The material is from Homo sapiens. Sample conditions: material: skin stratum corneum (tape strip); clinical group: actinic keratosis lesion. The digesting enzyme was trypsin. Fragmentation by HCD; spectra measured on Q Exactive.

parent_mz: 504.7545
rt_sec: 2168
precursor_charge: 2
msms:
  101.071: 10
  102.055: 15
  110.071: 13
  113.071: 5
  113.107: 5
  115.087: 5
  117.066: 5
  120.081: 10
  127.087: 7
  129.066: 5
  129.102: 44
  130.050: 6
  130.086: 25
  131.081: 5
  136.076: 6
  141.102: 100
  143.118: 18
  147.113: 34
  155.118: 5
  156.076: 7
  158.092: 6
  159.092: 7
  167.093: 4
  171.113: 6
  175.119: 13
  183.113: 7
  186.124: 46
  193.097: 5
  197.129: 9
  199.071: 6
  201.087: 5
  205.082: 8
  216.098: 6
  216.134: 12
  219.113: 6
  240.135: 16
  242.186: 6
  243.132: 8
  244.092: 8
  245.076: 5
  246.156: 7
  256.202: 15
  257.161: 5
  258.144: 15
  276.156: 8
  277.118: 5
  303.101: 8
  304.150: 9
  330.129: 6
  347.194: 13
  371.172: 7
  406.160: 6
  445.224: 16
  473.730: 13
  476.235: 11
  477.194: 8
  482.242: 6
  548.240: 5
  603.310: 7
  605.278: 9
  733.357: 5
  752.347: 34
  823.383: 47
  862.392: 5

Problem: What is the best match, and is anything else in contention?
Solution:
1) (+57.02)-KAFEEAEK: 0.85

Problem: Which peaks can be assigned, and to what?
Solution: 102.055 imm. E | 120.081 imm. F | 129.102 y1-H2O | 130.086 y1-NH3 | 147.113 y1 | 186.124 b1 | 240.135 b2-NH3 | 257.161 b2 | 258.144 y2-H2O | 276.156 y2 | 330.129 int. EEA | 347.194 y3 | 406.160 int. FEE | 476.235 y4 | 605.278 y5 | 733.357 b6 | 752.347 y6 | 823.383 y7 | 862.392 b7

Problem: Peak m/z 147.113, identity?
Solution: The ion observed at m/z 147.113 is y1. It represents the last residue (K), charge 1+.